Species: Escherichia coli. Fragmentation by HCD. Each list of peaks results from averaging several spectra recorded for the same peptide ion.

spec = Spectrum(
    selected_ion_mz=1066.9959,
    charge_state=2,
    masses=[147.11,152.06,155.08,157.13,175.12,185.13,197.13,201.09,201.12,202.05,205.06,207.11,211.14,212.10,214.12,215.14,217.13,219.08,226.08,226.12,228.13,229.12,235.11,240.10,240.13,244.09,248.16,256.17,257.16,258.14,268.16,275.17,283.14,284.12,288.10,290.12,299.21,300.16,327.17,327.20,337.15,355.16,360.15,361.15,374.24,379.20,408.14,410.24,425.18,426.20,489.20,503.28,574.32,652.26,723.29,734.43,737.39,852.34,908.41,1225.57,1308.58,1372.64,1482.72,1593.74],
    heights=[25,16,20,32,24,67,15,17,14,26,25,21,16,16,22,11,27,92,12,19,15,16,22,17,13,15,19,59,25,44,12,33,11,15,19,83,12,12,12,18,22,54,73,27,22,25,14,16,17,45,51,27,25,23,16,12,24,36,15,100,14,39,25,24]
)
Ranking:
- LAAAM(ox)GTEFPFDEYAEVQK | 0.99
Modified residues: oxidation on M5
Chemical formula: C96H141N21O32S
Intensity explained: 52%
Order not shown by the fragments: L1-A2, M5-E8, P10-E13
Assigned peaks:
147.11,y1
157.13,a2
185.13,b2
214.12,int(AAA)
256.17,b3
257.16,y2-H2O
258.14,y2-NH3
275.17,y2
290.12,int(AAM(ox))
299.21,a4
300.16,int(AEV)
327.20,b4
360.15,int(PFD)
361.15,int(AAAM(ox))
374.24,y3
408.14,int(DEY)
410.24,b5-CH4SO
489.20,int(PFDE)
503.28,y4
574.32,y5
652.26,int(PFDEY)
723.29,int(PFDEYA)
737.39,y6
908.41,b9
1225.57,y10
1372.64,y11